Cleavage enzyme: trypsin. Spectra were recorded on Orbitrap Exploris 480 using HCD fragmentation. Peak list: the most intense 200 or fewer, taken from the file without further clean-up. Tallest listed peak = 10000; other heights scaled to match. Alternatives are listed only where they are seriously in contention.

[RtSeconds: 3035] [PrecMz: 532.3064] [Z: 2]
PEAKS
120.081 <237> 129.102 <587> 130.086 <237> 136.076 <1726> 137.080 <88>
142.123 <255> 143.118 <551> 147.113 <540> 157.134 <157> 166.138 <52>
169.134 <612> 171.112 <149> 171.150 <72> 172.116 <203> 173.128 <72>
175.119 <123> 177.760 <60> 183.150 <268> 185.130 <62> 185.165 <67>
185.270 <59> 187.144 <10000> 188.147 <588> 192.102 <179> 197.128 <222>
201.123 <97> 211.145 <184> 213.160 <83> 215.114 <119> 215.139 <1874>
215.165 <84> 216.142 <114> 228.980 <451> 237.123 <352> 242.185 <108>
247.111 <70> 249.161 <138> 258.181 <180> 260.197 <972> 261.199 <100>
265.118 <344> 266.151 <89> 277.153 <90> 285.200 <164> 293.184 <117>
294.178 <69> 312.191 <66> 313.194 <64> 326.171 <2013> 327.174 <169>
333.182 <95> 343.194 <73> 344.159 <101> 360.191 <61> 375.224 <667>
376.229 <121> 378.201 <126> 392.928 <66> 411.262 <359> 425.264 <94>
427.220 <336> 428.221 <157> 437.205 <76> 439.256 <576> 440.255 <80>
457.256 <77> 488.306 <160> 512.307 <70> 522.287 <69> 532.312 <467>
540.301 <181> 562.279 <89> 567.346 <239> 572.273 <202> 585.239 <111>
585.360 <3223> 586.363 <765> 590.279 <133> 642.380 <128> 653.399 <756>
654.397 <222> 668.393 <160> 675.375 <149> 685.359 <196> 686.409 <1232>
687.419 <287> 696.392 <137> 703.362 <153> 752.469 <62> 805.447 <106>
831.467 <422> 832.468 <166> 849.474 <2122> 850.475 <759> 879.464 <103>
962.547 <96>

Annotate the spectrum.
129.102 [y1-H2O]; 130.086 [y1-NH3]; 136.076 [immonium Y]; 137.080 [immonium Y M+1]; 147.113 [y1]; 183.150 [int PL-CO]; 187.144 [a2]; 188.147 [a2 M+1]; 197.128 [b2-H2O]; 211.145 [int PL]; 215.139 [b2]; 216.142 [b2 M+1]; 237.123 [int YT-CO]; 242.185 [y2-H2O]; 249.161 [int LY-CO]; 260.197 [y2]; 261.199 [y2 M+1]; 265.118 [int YT]; 277.153 [int LY]; 293.184 [y5(2+)]; 312.191 [int TPL]; 326.171 [int PLD]; 327.174 [int PLD M+1]; 360.191 [b3-H2O]; 375.224 [y3]; 376.229 [y3 M+1]; 378.201 [b3]; 427.220 [int TPLD]; 428.221 [int TPLD M+1]; 439.256 [int PLDL]; 440.255 [int PLDL M+1]; 488.306 [y4]; 567.346 [y5-H2O]; 585.360 [y5]; 586.363 [y5 M+1]; 668.393 [y6-H2O]; 686.409 [y6]; 831.467 [y7-H2O]; 832.468 [y7-H2O M+1]; 849.474 [y7]; 850.475 [y7 M+1]; 962.547 [y8]

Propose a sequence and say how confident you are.
1) TLYTPLDLK | 0.99

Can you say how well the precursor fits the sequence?
A theoretical m/z of 532.3053 puts the error at +2.0 ppm.

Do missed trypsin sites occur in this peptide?
No, none.